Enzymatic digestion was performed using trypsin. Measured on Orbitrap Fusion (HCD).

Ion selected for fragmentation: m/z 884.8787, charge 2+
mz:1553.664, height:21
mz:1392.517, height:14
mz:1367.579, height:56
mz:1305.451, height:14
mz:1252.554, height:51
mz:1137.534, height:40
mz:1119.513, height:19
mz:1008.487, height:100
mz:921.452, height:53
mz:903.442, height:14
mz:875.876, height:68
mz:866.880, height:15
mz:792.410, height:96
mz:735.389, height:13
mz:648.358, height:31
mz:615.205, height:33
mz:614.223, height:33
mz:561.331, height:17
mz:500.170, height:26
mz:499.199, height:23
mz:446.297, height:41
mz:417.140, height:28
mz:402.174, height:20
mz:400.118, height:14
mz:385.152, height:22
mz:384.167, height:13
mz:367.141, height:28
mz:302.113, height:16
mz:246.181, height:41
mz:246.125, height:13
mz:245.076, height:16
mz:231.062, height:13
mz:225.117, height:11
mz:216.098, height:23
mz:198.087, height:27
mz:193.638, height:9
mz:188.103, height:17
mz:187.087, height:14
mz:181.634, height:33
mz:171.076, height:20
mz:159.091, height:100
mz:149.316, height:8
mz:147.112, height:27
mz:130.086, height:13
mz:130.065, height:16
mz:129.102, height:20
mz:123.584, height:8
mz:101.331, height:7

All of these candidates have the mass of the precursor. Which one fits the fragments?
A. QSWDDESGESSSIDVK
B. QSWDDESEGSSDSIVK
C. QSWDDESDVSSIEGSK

B. The number of matched b and y ions is 13 for A, 15 for B and 9 for C.

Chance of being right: 0.99
Peak identities: y1-H2O (129.102), y1-NH3 (130.086), y1 (147.112), imm W (159.091), a2 (188.103), b2-H2O (198.087), b2 (216.098), int DD (231.062), int DE (245.076), y2 (246.181), int WD (302.113), b3-H2O (384.167), b3-NH3 (385.152), b3 (402.174), int WDD (417.140), y4 (446.297), b4-H2O (499.199), y5 (561.331), b5-H2O (614.223), b5-NH3 (615.205), y6 (648.358), y7 (735.389), y8 (792.410), p-H2O²⁺ (875.876), y9-H2O (903.442), y9 (921.452), y10 (1008.487), y11-H2O (1119.513), y11 (1137.534), y12 (1252.554), b12-H2O (1305.451), y13 (1367.579), y14 (1553.664)